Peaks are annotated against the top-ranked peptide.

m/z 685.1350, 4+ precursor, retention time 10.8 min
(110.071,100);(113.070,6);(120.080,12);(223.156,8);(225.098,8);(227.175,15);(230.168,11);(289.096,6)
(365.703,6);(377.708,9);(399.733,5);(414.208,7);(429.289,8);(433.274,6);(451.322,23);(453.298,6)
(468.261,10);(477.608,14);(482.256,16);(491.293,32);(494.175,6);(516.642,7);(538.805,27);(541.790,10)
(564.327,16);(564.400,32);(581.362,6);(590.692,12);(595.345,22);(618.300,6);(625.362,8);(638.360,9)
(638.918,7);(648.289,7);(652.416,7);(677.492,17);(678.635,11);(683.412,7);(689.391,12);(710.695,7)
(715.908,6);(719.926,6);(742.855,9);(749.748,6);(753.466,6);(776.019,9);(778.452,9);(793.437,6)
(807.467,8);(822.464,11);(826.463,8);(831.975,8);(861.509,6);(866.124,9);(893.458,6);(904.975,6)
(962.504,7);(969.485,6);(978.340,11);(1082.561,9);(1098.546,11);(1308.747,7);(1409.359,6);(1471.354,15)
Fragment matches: 110.071 (imm(H)); 120.080 (imm(F)); 227.175 (int LL); 289.096 (int QC[+57.0215]); 451.322 (y1); 477.608 (b9^3); 482.256 (b5^2); 491.293 (b1); 538.805 (b6^2); 564.400 (y2); 595.345 (b7^2); 677.492 (y3); 689.391 (b3); 715.908 (b9^2); 749.748 (y16^3); 822.464 (y11-H2O^2); 826.463 (b4); 904.975 (b12^2); 962.504 (b13^2)
Best candidate: [+304.2071]-WPTHHLLIQC[+57.0215]FADHILK[+304.2071], probability 0.99
Formula: C116[13C]14H199N29[15N]4O29S
Explained intensity: 51%
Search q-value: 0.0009
From protein: Ferrochelatase, mitochondrial (FECH, P22830)
Taxon: Homo sapiens
Order not fixed by the main ion series: P2-T3, I8-Q9, C10-A12

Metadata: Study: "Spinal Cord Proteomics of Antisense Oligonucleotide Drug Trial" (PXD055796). In terms of species, the sample is from Homo sapiens. Protease used: trypsin. MS instrument: Orbitrap Astral | fragmentation: HCD.